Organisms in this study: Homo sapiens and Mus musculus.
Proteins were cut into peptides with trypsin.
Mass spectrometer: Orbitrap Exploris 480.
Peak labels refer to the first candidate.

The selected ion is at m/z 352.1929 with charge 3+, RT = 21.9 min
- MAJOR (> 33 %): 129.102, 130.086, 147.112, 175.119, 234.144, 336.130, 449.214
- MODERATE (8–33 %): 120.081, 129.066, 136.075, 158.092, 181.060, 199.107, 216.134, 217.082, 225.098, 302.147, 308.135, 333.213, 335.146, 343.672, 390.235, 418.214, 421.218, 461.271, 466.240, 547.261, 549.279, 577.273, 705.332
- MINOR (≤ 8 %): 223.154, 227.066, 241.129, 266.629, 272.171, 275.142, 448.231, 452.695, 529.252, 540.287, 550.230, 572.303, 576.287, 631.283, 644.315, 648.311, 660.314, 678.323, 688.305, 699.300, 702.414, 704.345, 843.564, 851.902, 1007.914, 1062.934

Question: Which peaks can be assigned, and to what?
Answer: AG internal = 129.07, y1-H2O = 129.10, y1-NH3 = 130.09, y1 = 147.11, y2-H2O = 216.13, SH internal = 225.10, y2 = 234.14, y3 = 333.21, b3-H2O = 335.15, b3-NH3 = 336.13, y4 = 390.24, b4-H2O = 448.23, b4-NH3 = 449.21, y5 = 461.27, b4 = 466.24, y6-NH3 = 572.30, b5-H2O = 576.29, b5-NH3 = 577.27, b6-NH3 = 648.31, y7 = 702.41, b7-H2O = 704.35, b7-NH3 = 705.33

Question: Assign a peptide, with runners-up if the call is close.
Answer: QSHLQAGVSK
Chance of being right: 99%

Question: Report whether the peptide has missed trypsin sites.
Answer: None.